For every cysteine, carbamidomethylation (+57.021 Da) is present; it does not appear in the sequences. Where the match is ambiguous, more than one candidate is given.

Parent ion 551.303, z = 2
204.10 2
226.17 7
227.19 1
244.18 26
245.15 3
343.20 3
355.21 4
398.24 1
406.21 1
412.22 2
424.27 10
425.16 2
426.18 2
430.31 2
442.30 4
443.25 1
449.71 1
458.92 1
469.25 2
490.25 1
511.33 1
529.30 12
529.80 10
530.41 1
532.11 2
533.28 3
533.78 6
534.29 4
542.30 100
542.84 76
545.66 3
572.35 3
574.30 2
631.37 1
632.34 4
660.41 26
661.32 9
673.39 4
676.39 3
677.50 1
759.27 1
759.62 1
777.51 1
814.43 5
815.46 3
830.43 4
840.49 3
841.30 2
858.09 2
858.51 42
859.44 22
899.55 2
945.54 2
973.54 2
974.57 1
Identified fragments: 542.30 (precursor-H2O++), 858.51 (b8), 244.18 (y2), 660.41 (b6), 859.44 (b8 iso1), 529.30 (b5-H2O), 424.27 (y4-H2O), 661.32 (b6 iso1), 226.17 (y2-H2O), 442.30 (y4), 632.34 (a6), 830.43 (a8), 840.49 (b8-H2O), 343.20 (b3), 841.30 (b8-H2O iso1), 425.16 (y4-H2O iso1), 443.25 (y4 iso1)
Rank 1: RGEFGLPTPK - secure
PTMs: none | Formula: C50H80N14O14 | Calculated monoisotopic mass: 1100.5978 Da | Share of listed intensity explained: 63% | Bond coverage: 3 of 9 | Species: Prymnesium parvum | Precursor neutral mass: 1100.591 Da | Residues whose order the peaks leave open: R1-E3, F4-L6, P7-T8, P9-K10

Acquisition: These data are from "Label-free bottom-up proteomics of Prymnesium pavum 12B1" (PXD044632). The biological source of the sample is Prymnesium parvum. Recorded for this sample: strain: 12B1; material: lyophilized cell pellet; extract: tryptic peptides (urea/SDS lysate). The enzyme used for digestion was trypsin. How were the spectra acquired? On Orbitrap Fusion, using CID. Fragments were measured at unit resolution, so match them within 0.5 m/z.